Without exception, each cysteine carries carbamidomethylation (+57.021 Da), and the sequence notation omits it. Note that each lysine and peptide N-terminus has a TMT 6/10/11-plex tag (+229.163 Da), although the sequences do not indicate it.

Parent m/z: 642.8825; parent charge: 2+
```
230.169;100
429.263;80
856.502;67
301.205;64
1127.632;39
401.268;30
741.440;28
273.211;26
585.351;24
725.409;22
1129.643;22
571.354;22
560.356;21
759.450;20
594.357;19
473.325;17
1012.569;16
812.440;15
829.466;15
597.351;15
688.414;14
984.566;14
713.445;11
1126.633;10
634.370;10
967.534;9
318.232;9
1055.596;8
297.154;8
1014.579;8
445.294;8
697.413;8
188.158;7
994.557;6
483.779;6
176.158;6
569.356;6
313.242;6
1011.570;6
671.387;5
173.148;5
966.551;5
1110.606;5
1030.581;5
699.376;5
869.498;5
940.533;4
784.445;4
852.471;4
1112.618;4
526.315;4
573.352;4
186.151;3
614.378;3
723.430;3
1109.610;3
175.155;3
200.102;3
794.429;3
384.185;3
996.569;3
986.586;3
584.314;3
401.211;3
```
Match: AQPAQSKP - secure, 99%
Elemental formula: C51[13C]8H99N13[15N]2O16 | Monoisotopic mass: 1283.7603 Da | Mass error: -7.7 ppm | Intensity explained: 70%
Assigned peaks: 473.325: y(2) +KP | 560.356: y(3) +S | 688.414: y(4) +Q | 759.450: y(5) +A | 856.502: y(6) +P | 984.566: y(7) +Q | 301.205: b(1) +A | 429.263: b(2) +Q | 526.315: b(3) +P | 597.351: b(4) +A | 725.409: b(5) +Q | 812.440: b(6) +S | 585.351: b(7)^2 +K | 671.387: y(4)-NH3 | 741.440: y(5)-H2O | 966.551: y(7)-H2O | 967.534: y(7)-NH3 | 483.779: y(7)-H2O^2 | 794.429: b(6)-H2O | 273.211: a(1) | 401.268: a(2) | 569.356: a(4) | 697.413: a(5) | 784.445: a(6) | 634.370: parent-NH3^2 | 200.102: internal AQ | 297.154: internal QPA | 384.185: internal PAQS | 445.294: internal SK | 573.352: internal QSK | 230.169: tag ion

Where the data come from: The digesting enzyme was trypsin. Fragmentation type: HCD.